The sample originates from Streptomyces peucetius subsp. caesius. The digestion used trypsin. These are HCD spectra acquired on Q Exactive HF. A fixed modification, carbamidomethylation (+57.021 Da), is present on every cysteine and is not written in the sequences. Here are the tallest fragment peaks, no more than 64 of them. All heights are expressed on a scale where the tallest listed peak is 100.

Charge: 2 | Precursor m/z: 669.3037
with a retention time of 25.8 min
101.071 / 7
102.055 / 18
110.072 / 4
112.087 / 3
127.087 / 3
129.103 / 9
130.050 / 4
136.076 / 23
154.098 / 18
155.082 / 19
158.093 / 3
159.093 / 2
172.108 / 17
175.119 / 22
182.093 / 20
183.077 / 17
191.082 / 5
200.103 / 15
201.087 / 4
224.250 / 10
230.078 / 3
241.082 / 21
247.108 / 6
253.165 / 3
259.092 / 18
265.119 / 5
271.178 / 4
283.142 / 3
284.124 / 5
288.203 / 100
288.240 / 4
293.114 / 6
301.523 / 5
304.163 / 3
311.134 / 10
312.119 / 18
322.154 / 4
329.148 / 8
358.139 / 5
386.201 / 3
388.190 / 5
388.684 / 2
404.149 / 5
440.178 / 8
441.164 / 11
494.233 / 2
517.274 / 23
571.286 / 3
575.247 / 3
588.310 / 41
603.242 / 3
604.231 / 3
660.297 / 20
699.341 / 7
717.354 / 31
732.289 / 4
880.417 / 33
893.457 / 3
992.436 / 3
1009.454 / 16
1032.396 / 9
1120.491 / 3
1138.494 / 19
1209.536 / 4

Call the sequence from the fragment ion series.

For precursor m/z 669.3037 and charge 2+: neutral mass 1336.593 Da.

y series, read from the C-terminus, beginning at water plus a proton (19.018):
y1 175.119: +156.101 = R
y2 288.203: +113.084 = L/I
y ion 517.274: +229.071 = a gap consistent with D + N
y ion 588.310: +71.036 = A
y ion 717.354: +129.044 = E
y ion 880.417: +163.063 = Y
y ion 1009.454: +129.037 = E
y ion 1138.494: +129.040 = E
y ion 1209.536: +71.042 = A
Gap from the last y ion to MH+: 128.06 = Q

b series (read from the N-terminus; start 1.007, a proton):
b2 200.103: +199.096 = a gap consistent with A + Q
b3 329.148: +129.045 = E

These steps get as far as QAEEYEA<229.071>LR, leaving the gaps open. L stands for leucine or isoleucine, which have the same mass.

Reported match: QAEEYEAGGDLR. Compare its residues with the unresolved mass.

Gap 229.071 -> GGD (229.070)
Whole peptide: calculated 1336.590 Da, measured 1336.593.

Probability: 99%
Peak assignments: 288.20 is y2 | 588.31 is y6 | 880.42 is y8 | 717.35 is y7 | 517.27 is y5 | 136.08 is Y immonium | 175.12 is y1 | 241.08 is internal EE-H2O | 182.09 is b2-H2O | 660.30 is p-H2O++ | 1138.49 is y10 | 312.12 is b3-NH3 | 259.09 is internal EE | 102.06 is E immonium | 172.11 is a2 | 183.08 is b2-NH3 | 1009.45 is y9 | 200.10 is b2 | 441.16 is b4-NH3 | 311.13 is b3-H2O | 1032.40 is b10-H2O | 329.15 is b3 | 440.18 is b4-H2O | 699.34 is y7-H2O | 101.07 is a1 | 293.11 is internal EY | 265.12 is internal EY-CO | 271.18 is y2-NH3 | 732.29 is b6-H2O | 201.09 is internal AE | 1209.54 is y11 | 603.24 is b5-H2O | 112.09 is R-NH3 immonium | 992.44 is y9-NH3 | 1120.49 is y10-H2O | 386.20 is y3-NH3 | 604.23 is b5-NH3 | 571.29 is y6-NH3 | 230.08 is internal GGD | 158.09 is y1-NH3